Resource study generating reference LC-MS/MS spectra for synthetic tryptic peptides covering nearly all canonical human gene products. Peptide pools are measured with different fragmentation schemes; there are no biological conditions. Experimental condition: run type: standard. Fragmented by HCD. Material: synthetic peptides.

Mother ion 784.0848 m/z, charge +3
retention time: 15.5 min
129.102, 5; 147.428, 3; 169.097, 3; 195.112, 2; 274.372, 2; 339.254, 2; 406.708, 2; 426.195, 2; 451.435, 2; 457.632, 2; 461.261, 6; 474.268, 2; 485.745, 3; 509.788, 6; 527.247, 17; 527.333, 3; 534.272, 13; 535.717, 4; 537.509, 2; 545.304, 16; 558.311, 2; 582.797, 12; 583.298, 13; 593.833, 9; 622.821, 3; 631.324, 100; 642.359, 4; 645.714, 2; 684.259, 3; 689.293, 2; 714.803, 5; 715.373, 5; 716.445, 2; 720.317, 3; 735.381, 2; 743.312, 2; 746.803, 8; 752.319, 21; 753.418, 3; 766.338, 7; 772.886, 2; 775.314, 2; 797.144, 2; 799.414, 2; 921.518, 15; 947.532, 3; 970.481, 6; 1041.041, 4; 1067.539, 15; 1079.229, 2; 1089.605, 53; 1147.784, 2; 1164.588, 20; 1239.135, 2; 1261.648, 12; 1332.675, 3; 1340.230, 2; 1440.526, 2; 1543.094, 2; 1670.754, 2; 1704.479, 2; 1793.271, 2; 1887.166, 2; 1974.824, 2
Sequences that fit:
- AAKGAKPEPAPAPPPPGAKPEEDK - 90%
Calculated mass: 2349.2329 Da; Matched intensity: 70%; Bonds covered: 8 of 23
What each peak is: {"631.324": "y12(2+)", "1089.605": "b12", "1164.588": "y11", "545.304": "b12(2+)", "1067.539": "y10", "921.518": "b10", "534.272": "y10(2+)", "583.298": "y11(2+) 13C", "582.797": "y11(2+)", "1261.648": "y12", "593.833": "b13(2+)", "509.788": "b11(2+)", "970.481": "y9", "461.261": "b10(2+)", "129.102": "y1-H2O", "715.373": "y14(2+)", "642.359": "b14(2+)", "485.745": "y9(2+)", "527.333": "b6", "753.418": "b8", "1332.675": "y13", "169.097": "PA internal", "799.414": "y16(2+)", "195.112": "PP internal"}